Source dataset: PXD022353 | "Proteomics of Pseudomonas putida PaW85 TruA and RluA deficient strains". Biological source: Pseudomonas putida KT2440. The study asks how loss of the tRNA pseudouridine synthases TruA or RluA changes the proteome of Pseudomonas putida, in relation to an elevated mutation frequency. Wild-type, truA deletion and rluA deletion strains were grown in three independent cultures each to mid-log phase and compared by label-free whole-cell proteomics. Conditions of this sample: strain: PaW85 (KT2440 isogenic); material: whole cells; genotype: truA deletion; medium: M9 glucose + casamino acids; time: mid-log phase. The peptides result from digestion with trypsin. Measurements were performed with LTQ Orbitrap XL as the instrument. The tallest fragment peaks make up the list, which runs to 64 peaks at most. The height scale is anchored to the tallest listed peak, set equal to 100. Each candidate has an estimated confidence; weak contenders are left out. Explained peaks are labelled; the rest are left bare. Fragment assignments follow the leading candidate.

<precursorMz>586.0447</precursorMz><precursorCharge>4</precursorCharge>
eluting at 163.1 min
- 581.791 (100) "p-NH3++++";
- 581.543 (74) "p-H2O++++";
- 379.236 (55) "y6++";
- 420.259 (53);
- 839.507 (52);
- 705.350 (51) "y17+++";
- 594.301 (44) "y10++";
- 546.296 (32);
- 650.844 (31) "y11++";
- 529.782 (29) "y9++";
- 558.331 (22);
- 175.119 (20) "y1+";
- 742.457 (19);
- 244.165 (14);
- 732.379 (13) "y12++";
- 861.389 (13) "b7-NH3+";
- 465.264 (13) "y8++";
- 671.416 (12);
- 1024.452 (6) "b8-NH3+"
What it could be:
  QVTDRFMYLEEGDIAEIRR	0.90
PTMs: none; Molecular formula: C101H161N29O33S; Monoisotopic mass: 2340.1532 Da; Backbone bonds with an ion: 8 of 18; Protein: Glutamine--fructose-6-phosphate aminotransferase [isomerizing] (glmS, Q88BX8); Protein positions: 200-218; Organism: Pseudomonas putida; Order not fixed by the main ion series: Q1-V2, T3-M7, G12-D13, I14-R18
Likely co-fragmented peptide: ADFPAIAALQR, 2+, precursor 586.83. Ions: y5+ 558.33, y6+ 671.42, y7+ 742.46, y8+ 839.51